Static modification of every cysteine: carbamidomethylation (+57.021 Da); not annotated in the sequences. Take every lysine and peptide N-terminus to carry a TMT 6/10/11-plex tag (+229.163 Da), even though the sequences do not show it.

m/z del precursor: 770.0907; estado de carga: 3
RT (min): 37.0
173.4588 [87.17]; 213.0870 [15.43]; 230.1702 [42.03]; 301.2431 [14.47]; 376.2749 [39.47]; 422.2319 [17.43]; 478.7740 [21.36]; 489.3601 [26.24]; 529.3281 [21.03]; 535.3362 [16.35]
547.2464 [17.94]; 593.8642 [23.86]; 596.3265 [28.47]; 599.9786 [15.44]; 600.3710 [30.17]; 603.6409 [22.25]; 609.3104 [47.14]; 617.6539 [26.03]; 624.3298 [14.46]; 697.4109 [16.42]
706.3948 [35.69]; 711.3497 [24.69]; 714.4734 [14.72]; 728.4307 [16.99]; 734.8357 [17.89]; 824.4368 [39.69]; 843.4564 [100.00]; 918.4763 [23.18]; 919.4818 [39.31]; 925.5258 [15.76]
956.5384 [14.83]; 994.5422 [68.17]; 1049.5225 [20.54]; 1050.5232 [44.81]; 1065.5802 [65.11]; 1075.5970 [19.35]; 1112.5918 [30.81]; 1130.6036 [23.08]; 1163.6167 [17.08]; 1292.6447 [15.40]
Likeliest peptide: WIAQDLSSLAGLLDQHGVR [0.99]
Modified residues: only the fixed ones | Theoretical neutral mass: 2307.2538 Da | Explained intensity: 42% | Cleavages seen: 11 of 18 | Protein's organism: Homo sapiens | Neutral mass: 2307.250 Da | Order not fixed by the main ion series: W1-I2, G11-L12, Q15-R19
Peak labels: 230.1702 [cleaved tag], 529.3281 [b2], 596.3265 [y5], 600.3710 [b3], 711.3497 [y6], 728.4307 [b4], 824.4368 [y7], 843.4564 [b5], 956.5384 [b6], 994.5422 [y9], 1065.5802 [y10], 1112.5918 [b8-18], 1130.6036 [b8]

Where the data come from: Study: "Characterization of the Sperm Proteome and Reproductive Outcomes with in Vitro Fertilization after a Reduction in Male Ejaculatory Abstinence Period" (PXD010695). The sample is from Homo sapiens. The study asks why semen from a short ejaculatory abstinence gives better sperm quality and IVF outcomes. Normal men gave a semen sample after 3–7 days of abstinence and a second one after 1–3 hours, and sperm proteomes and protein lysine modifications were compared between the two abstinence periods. The sample: material: sperm from semen; clinical group: normal. The protease used was trypsin. Instrument and fragmentation method: Orbitrap Fusion, HCD.